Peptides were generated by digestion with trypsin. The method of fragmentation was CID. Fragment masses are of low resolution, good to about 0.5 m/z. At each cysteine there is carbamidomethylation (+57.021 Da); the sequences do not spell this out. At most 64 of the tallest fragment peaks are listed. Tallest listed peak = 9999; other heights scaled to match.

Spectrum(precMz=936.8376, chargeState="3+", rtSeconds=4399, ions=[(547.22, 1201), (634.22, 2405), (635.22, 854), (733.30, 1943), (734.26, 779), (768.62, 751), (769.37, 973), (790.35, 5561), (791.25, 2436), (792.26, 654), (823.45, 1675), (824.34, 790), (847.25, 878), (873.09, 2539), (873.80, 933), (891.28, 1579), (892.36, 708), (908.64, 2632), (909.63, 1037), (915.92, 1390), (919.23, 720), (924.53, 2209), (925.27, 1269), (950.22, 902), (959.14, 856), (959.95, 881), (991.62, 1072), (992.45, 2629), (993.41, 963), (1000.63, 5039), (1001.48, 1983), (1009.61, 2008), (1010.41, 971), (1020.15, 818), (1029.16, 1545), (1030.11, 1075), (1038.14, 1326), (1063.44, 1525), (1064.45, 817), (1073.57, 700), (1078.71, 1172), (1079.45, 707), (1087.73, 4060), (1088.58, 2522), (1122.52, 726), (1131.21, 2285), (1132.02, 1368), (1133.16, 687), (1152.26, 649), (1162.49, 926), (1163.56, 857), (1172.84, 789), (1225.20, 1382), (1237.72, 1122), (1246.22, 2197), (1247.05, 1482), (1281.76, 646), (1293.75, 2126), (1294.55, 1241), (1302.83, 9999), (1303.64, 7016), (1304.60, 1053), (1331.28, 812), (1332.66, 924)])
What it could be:
* NMLFSGTNIAAGKAVGIVATTGVSTEIGK picked at isotope +1 [90%]
PTMs: none | Share of listed intensity explained: 64% | Observed mass: 2807.491 Da (M+1 peak)
Annotated peaks: 547.22 = y(5), 634.22 = y(6), 733.30 = y(7), 790.35 = y(8), 891.28 = y(9), 992.45 = y(10), 1063.44 = y(11), 1162.49 = y(12), 1332.66 = y(14), 915.92 = y(20)++, 1079.45 = y(23)++, 1225.20 = y(26)++, 1281.76 = y(27)++, 823.45 = b(17)++, 873.09 = b(18)++, 908.64 = b(19)++, 959.14 = b(20)++, 1009.61 = b(21)++, 1038.14 = b(22)++, 1087.73 = b(23)++, 1131.21 = b(24)++, 1246.22 = b(26)++, 1302.83 = b(27)++, 1331.28 = b(28)++, 847.25 = b(8)-H2O, 1000.63 = b(21)-H2O++, 1293.75 = b(27)-H2O++, 1029.16 = y(22)++ or b(22)-H2O++, 635.22 = y(6) M+1, 791.25 = y(8) M+1, 892.36 = y(9) M+1, 993.41 = y(10) M+1, 1064.45 = y(11) M+1, 1163.56 = y(12) M+1